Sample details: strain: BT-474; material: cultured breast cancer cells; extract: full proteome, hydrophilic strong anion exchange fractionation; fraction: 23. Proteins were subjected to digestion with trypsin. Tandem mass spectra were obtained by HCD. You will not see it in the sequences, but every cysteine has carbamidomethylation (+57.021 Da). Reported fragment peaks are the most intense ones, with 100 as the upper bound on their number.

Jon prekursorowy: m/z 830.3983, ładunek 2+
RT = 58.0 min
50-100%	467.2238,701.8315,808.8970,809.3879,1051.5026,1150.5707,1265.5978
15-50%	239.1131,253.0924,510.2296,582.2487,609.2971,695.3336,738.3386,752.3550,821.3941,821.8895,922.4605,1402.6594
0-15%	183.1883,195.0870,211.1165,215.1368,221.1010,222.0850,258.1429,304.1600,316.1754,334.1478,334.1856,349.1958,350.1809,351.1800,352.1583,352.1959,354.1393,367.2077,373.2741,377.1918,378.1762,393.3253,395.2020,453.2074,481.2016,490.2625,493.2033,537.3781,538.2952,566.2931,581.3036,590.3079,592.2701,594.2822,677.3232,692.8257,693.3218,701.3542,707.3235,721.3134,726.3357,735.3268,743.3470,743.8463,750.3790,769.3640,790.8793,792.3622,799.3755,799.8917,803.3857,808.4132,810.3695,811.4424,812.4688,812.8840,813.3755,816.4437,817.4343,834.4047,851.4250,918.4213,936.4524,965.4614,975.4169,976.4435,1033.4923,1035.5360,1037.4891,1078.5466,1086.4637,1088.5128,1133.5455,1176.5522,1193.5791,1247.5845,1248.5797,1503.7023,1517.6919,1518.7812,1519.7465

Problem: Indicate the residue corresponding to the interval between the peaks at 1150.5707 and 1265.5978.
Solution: With a residue mass of 115.0269, aspartate (D) matches the gap of 115.0271.

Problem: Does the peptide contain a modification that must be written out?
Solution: Yes; carbamylation on the N-terminus.

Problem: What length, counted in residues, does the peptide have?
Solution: A total of 13 residues.

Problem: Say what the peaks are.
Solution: y2 (304.1600) | y3 (467.2238) | y4 (582.2487) | y5 (695.3336) | y7 (922.4605) | y8 (1051.5026) | y9 (1150.5707) | y10 (1265.5978) | y11 (1402.6594) | y11²⁺ (701.8315) | y12 (1503.7023) | y12²⁺ (752.3550) | b2 (258.1429) | b3 (395.2020) | b4 (510.2296) | b5 (609.2971) | b6 (738.3386) | b7 (851.4250) | b8 (965.4614) | b9 (1078.5466) | b10 (1193.5791) | b12²⁺ (743.3470) | y5-H2O (677.3232) | y8-H2O (1033.4923) | y9-NH3 (1133.5455) | y10-H2O (1247.5845) | y10-NH3 (1248.5797) | y11-H2O²⁺ (692.8257) | y11-NH3²⁺ (693.3218) | y12-NH3²⁺ (743.8463) | b3-H2O (377.1918) | b10-NH3 (1176.5522) | a3 (367.2077) | a5 (581.3036) | precursor-H2O²⁺ (821.3941) | precursor-NH3²⁺ (821.8895) | int(TH-CO) (211.1165) | int(TH-H2O) (221.1010) | int(TH) (239.1131) | int(HD) (253.0924) | int(HDV) (352.1583) | int(THD) (354.1393) | int(THDV) (453.2074) | int(HDVE) (481.2016)

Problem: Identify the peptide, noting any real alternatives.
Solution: (+43.01)-LTHDVELNLDYER 0.99

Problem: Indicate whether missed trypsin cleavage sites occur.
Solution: Missed sites: 0.